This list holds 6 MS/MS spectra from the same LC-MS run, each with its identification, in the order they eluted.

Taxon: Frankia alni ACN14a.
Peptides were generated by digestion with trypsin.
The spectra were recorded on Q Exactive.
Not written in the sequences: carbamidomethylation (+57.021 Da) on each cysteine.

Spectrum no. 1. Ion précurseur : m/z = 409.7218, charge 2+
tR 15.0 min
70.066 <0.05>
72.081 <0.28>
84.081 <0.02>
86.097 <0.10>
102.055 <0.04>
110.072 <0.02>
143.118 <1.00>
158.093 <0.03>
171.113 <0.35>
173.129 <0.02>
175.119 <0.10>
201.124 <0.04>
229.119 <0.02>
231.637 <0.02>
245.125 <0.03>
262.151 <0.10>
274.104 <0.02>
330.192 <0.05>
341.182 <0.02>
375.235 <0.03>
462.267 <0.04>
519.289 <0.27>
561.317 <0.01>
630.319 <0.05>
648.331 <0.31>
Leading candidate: AVEGSLSR - 99%
Monoisotopic mass: 817.4294 Da | Precursor error: -0.4 ppm | Precursor neutral mass: 817.429 Da | Order not fixed by the main ion series: A1-V2
Peak annotations:
70.066 <0.05> ?
72.081 <0.28> imm(V)
84.081 <0.02> ?
86.097 <0.10> imm(L/I)
102.055 <0.04> imm(E)
110.072 <0.02> ?
143.118 <1.00> a(2)
158.093 <0.03> y(1)-NH3
171.113 <0.35> b(2)
173.129 <0.02> int(SL-CO)
175.119 <0.10> y(1)
201.124 <0.04> int(SL)
229.119 <0.02> int(VE)
231.637 <0.02> y(4)²⁺
245.125 <0.03> y(2)-NH3
262.151 <0.10> y(2)
274.104 <0.02> int(EGS)
330.192 <0.05> ?
341.182 <0.02> ?
375.235 <0.03> y(3)
462.267 <0.04> y(4)
519.289 <0.27> y(5)
561.317 <0.01> ?
630.319 <0.05> y(6)-H2O
648.331 <0.31> y(6)

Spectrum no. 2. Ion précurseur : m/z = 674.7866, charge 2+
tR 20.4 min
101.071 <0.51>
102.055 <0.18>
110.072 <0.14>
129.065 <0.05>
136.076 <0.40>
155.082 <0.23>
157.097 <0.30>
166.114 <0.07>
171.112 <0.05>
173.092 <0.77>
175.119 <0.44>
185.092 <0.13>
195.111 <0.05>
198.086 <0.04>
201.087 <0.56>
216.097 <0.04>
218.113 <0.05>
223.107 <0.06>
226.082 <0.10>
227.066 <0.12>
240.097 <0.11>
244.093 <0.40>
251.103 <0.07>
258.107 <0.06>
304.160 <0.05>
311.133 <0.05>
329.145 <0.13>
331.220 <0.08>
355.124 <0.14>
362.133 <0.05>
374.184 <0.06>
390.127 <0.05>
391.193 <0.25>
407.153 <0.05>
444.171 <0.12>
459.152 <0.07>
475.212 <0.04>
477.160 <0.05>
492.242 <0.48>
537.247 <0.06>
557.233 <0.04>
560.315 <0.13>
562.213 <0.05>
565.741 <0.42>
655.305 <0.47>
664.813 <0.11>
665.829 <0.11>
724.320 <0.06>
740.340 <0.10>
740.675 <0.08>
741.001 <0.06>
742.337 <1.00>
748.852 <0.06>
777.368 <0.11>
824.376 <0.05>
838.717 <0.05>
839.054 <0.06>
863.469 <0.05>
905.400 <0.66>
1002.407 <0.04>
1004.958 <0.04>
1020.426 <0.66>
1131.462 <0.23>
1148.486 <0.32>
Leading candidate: AEQDYSYTSER - 99%
Monoisotopic mass: 1347.5579 Da | Precursor error: +0.6 ppm | Precursor neutral mass: 1347.559 Da | Order not fixed by the main ion series: A1-E2
Peak annotations:
101.071 <0.51> imm(Q)
102.055 <0.18> imm(E)
110.072 <0.14> ?
129.065 <0.05> ?
136.076 <0.40> imm(Y)
155.082 <0.23> ?
157.097 <0.30> ?
166.114 <0.07> ?
171.112 <0.05> ?
173.092 <0.77> a(2)
175.119 <0.44> y(1)
185.092 <0.13> ?
195.111 <0.05> ?
198.086 <0.04> ?
201.087 <0.56> b(2)
216.097 <0.04> int(QD-CO)
218.113 <0.05> ?
223.107 <0.06> int(YS-CO)
226.082 <0.10> ?
227.066 <0.12> ?
240.097 <0.11> int(EQ-H2O)
244.093 <0.40> int(QD)
251.103 <0.07> int(YS)
258.107 <0.06> int(EQ)
304.160 <0.05> y(2)
311.133 <0.05> b(3)-H2O
329.145 <0.13> b(3)
331.220 <0.08> ?
355.124 <0.14> ?
362.133 <0.05> ?
374.184 <0.06> ?
390.127 <0.05> ?
391.193 <0.25> y(3)
407.153 <0.05> int(QDY)
444.171 <0.12> b(4)
459.152 <0.07> ?
475.212 <0.04> y(4)-NH3
477.160 <0.05> ?
492.242 <0.48> y(4)
537.247 <0.06> ?
557.233 <0.04> ?
560.315 <0.13> ?
562.213 <0.05> ?
565.741 <0.42> y(9)-H2O²⁺
655.305 <0.47> y(5)
664.813 <0.11> ?
665.829 <0.11> ?
724.320 <0.06> y(6)-H2O
740.340 <0.10> ?
740.675 <0.08> ?
741.001 <0.06> ?
742.337 <1.00> y(6)
748.852 <0.06> ?
777.368 <0.11> ?
824.376 <0.05> ?
838.717 <0.05> ?
839.054 <0.06> ?
863.469 <0.05> ?
905.400 <0.66> y(7)
1002.407 <0.04> y(8)-H2O
1004.958 <0.04> ?
1020.426 <0.66> y(8)
1131.462 <0.23> y(9)-NH3
1148.486 <0.32> y(9)

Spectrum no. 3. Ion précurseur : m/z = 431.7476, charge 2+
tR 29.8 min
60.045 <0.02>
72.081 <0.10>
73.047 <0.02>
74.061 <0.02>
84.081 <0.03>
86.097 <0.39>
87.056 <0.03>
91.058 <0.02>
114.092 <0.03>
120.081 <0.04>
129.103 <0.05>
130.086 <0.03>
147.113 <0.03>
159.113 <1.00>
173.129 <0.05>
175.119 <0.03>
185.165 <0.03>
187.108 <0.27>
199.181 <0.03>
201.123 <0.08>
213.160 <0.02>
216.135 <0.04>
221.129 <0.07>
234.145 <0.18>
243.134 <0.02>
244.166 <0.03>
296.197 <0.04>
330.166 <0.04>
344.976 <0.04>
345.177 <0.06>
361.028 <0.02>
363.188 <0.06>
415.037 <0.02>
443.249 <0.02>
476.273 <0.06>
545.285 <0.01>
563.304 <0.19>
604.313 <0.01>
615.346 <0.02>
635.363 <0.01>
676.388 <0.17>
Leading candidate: SVISLESK - 99%
Monoisotopic mass: 861.4807 Da | Precursor error: -0.1 ppm | Precursor neutral mass: 861.481 Da | Order not fixed by the main ion series: S1-V2
Peak annotations:
60.045 <0.02> a(1)
72.081 <0.10> imm(V)
73.047 <0.02> ?
74.061 <0.02> ?
84.081 <0.03> imm(K-NH3)
86.097 <0.39> imm(L/I)
87.056 <0.03> ?
91.058 <0.02> ?
114.092 <0.03> ?
120.081 <0.04> ?
129.103 <0.05> y(1)-H2O
130.086 <0.03> y(1)-NH3
147.113 <0.03> y(1)
159.113 <1.00> a(2)
173.129 <0.05> int(IS-CO)
175.119 <0.03> ?
185.165 <0.03> int(VI-CO)
187.108 <0.27> b(2)
199.181 <0.03> ?
201.123 <0.08> int(IS)
213.160 <0.02> int(VI)
216.135 <0.04> y(2)-H2O
221.129 <0.07> ?
234.145 <0.18> y(2)
243.134 <0.02> int(LE)
244.166 <0.03> ?
296.197 <0.04> ?
330.166 <0.04> int(SLE)
344.976 <0.04> ?
345.177 <0.06> y(3)-H2O
361.028 <0.02> ?
363.188 <0.06> y(3)
415.037 <0.02> ?
443.249 <0.02> int(ISLE)
476.273 <0.06> y(4)
545.285 <0.01> ?
563.304 <0.19> y(5)
604.313 <0.01> ?
615.346 <0.02> ?
635.363 <0.01> ?
676.388 <0.17> y(6)

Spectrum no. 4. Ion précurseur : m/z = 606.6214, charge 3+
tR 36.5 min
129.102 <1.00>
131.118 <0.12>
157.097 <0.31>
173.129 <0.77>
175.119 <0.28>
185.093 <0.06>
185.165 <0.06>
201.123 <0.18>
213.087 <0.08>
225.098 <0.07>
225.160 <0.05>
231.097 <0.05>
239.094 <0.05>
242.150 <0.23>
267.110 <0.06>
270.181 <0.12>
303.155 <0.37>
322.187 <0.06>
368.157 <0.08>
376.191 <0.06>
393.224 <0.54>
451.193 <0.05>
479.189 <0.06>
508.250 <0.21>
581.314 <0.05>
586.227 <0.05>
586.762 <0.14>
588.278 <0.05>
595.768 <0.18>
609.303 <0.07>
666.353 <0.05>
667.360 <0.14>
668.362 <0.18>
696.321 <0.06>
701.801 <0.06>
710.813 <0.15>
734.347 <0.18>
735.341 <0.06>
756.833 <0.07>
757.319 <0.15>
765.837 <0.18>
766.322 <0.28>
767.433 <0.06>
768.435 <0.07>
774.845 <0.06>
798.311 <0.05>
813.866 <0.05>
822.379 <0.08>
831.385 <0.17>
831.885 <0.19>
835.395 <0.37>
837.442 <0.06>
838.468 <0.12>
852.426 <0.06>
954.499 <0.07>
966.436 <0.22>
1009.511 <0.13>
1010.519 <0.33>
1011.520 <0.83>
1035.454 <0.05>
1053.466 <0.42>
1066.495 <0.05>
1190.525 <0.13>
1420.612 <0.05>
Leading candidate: GVLQTEHSMTEPDAFR - 99%
Monoisotopic mass: 1816.8414 Da | Precursor error: +0.5 ppm | Precursor neutral mass: 1816.842 Da | Order not fixed by the main ion series: G1-V2, T5-E6
Peak annotations:
129.102 <1.00> a(2)
131.118 <0.12> ?
157.097 <0.31> b(2)
173.129 <0.77> ?
175.119 <0.28> y(1)
185.093 <0.06> int(PD-CO)
185.165 <0.06> ?
201.123 <0.18> ?
213.087 <0.08> int(PD)
225.098 <0.07> int(HS)
225.160 <0.05> ?
231.097 <0.05> int(TE)
239.094 <0.05> ?
242.150 <0.23> int(LQ)
267.110 <0.06> int(EH)
270.181 <0.12> b(3)
303.155 <0.37> y(5)²⁺
322.187 <0.06> y(2)
368.157 <0.08> int(TEH)
376.191 <0.06> ?
393.224 <0.54> y(3)
451.193 <0.05> ?
479.189 <0.06> ?
508.250 <0.21> y(4)
581.314 <0.05> ?
586.227 <0.05> ?
586.762 <0.14> y(10)-H2O²⁺
588.278 <0.05> y(5)-NH3
595.768 <0.18> y(10)²⁺
609.303 <0.07> ?
666.353 <0.05> ?
667.360 <0.14> ?
668.362 <0.18> ?
696.321 <0.06> ?
701.801 <0.06> y(12)-H2O²⁺
710.813 <0.15> y(12)²⁺
734.347 <0.18> y(6)
735.341 <0.06> ?
756.833 <0.07> ?
757.319 <0.15> ?
765.837 <0.18> y(13)-H2O²⁺
766.322 <0.28> y(13)-NH3²⁺
767.433 <0.06> ?
768.435 <0.07> ?
774.845 <0.06> y(13)²⁺
798.311 <0.05> ?
813.866 <0.05> b(15)-NH3²⁺
822.379 <0.08> b(15)²⁺
831.385 <0.17> y(14)²⁺
831.885 <0.19> y(14)²⁺+i
835.395 <0.37> y(7)
837.442 <0.06> ?
838.468 <0.12> ?
852.426 <0.06> b(8)
954.499 <0.07> ?
966.436 <0.22> y(8)
1009.511 <0.13> ?
1010.519 <0.33> ?
1011.520 <0.83> ?
1035.454 <0.05> y(9)-H2O
1053.466 <0.42> y(9)
1066.495 <0.05> b(10)-H2O
1190.525 <0.13> y(10)
1420.612 <0.05> y(12)

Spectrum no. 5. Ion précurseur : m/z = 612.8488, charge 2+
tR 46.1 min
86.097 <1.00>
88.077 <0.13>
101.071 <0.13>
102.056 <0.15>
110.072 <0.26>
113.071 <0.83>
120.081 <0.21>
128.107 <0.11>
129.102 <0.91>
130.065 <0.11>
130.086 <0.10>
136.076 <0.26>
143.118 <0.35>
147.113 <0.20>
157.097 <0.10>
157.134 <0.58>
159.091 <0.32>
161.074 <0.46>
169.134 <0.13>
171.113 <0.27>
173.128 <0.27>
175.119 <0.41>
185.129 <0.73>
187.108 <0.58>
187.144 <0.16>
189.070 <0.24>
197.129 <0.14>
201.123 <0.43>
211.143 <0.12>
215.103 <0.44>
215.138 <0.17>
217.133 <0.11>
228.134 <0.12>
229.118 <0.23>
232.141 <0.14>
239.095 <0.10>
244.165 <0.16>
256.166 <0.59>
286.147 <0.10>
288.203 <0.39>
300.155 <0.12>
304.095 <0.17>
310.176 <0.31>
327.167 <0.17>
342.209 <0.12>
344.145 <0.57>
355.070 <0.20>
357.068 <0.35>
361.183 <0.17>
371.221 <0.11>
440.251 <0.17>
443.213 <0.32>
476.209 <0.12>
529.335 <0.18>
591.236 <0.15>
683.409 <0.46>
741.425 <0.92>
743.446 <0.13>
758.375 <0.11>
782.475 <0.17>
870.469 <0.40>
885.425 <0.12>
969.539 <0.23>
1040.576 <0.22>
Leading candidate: ALAVEPIQDLR - 99%
Monoisotopic mass: 1223.6874 Da | Precursor error: -3.5 ppm | Precursor neutral mass: 1223.683 Da | Order not fixed by the main ion series: A1-L2, P6-D9
Peak annotations:
86.097 <1.00> imm(L/I)
88.077 <0.13> ?
101.071 <0.13> imm(Q)
102.056 <0.15> imm(E)
110.072 <0.26> ?
113.071 <0.83> ?
120.081 <0.21> ?
128.107 <0.11> ?
129.102 <0.91> ?
130.065 <0.11> ?
130.086 <0.10> ?
136.076 <0.26> ?
143.118 <0.35> ?
147.113 <0.20> ?
157.097 <0.10> ?
157.134 <0.58> a(2)
159.091 <0.32> ?
161.074 <0.46> ?
169.134 <0.13> ?
171.113 <0.27> ?
173.128 <0.27> ?
175.119 <0.41> y(1)
185.129 <0.73> b(2)
187.108 <0.58> ?
187.144 <0.16> ?
189.070 <0.24> ?
197.129 <0.14> ?
201.123 <0.43> ?
211.143 <0.12> ?
215.103 <0.44> ?
215.138 <0.17> ?
217.133 <0.11> ?
228.134 <0.12> ?
229.118 <0.23> ?
232.141 <0.14> ?
239.095 <0.10> ?
244.165 <0.16> ?
256.166 <0.59> b(3)
286.147 <0.10> ?
288.203 <0.39> y(2)
300.155 <0.12> int(AVE)
304.095 <0.17> ?
310.176 <0.31> ?
327.167 <0.17> ?
342.209 <0.12> ?
344.145 <0.57> ?
355.070 <0.20> ?
357.068 <0.35> ?
361.183 <0.17> ?
371.221 <0.11> ?
440.251 <0.17> ?
443.213 <0.32> ?
476.209 <0.12> ?
529.335 <0.18> ?
591.236 <0.15> ?
683.409 <0.46> ?
741.425 <0.92> y(6)
743.446 <0.13> ?
758.375 <0.11> ?
782.475 <0.17> ?
870.469 <0.40> y(7)
885.425 <0.12> ?
969.539 <0.23> y(8)
1040.576 <0.22> y(9)
Apparently also in the isolation window: DVEVVPSAALPK (2+, m/z 612.85): y(1) 147.11, b(2) 215.10, y(2) 244.17, b(3) 344.15, b(4) 443.21, y(7) 683.41, y(8) 782.48

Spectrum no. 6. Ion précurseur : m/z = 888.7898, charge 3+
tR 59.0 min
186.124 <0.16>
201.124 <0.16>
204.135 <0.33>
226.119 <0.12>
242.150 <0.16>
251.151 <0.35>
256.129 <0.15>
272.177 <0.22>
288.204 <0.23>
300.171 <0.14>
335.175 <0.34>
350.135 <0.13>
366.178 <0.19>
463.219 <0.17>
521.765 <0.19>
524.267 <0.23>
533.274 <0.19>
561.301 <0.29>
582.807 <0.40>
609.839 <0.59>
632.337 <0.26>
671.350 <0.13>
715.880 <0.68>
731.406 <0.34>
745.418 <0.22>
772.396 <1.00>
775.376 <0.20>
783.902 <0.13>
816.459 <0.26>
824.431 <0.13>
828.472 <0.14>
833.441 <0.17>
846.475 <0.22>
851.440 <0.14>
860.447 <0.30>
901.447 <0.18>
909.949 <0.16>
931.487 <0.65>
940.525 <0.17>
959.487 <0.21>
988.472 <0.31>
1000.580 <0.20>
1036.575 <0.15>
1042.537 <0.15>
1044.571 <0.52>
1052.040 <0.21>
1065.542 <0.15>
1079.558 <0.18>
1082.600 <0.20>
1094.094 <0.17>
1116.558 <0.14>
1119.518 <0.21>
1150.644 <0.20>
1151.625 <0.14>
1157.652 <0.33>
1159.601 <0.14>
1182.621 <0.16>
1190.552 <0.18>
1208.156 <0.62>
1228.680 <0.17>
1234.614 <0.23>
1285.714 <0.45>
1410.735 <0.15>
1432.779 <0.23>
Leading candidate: ISFDVGKVWSDPDLRAELMAVMGK - 90%
Monoisotopic mass: 2663.3451 Da | Precursor error: +0.9 ppm | Precursor neutral mass: 2663.348 Da | Order not fixed by the main ion series: I1-S2, F3-D4, G6-K7, W9-D11, P12-D13, L14-V21, G23-K24
Peak annotations:
186.124 <0.16> y(2)-H2O
201.124 <0.16> b(2)
204.135 <0.33> y(2)
226.119 <0.12> ?
242.150 <0.16> ?
251.151 <0.35> ?
256.129 <0.15> ?
272.177 <0.22> ?
288.204 <0.23> ?
300.171 <0.14> ?
335.175 <0.34> y(3)
350.135 <0.13> int(SFD)
366.178 <0.19> ?
463.219 <0.17> b(4)
521.765 <0.19> ?
524.267 <0.23> ?
533.274 <0.19> ?
561.301 <0.29> ?
582.807 <0.40> ?
609.839 <0.59> y(11)²⁺
632.337 <0.26> ?
671.350 <0.13> ?
715.880 <0.68> y(13)²⁺
731.406 <0.34> ?
745.418 <0.22> ?
772.396 <1.00> ?
775.376 <0.20> ?
783.902 <0.13> ?
816.459 <0.26> ?
824.431 <0.13> ?
828.472 <0.14> ?
833.441 <0.17> ?
846.475 <0.22> b(8)
851.440 <0.14> ?
860.447 <0.30> ?
901.447 <0.18> ?
909.949 <0.16> y(16)²⁺
931.487 <0.65> ?
940.525 <0.17> ?
959.487 <0.21> y(17)²⁺
988.472 <0.31> ?
1000.580 <0.20> ?
1036.575 <0.15> ?
1042.537 <0.15> ?
1044.571 <0.52> ?
1052.040 <0.21> y(19)²⁺
1065.542 <0.15> ?
1079.558 <0.18> ?
1082.600 <0.20> ?
1094.094 <0.17> ?
1116.558 <0.14> ?
1119.518 <0.21> ?
1150.644 <0.20> ?
1151.625 <0.14> ?
1157.652 <0.33> ?
1159.601 <0.14> ?
1182.621 <0.16> ?
1190.552 <0.18> ?
1208.156 <0.62> ?
1228.680 <0.17> ?
1234.614 <0.23> b(11)
1285.714 <0.45> ?
1410.735 <0.15> ?
1432.779 <0.23> ?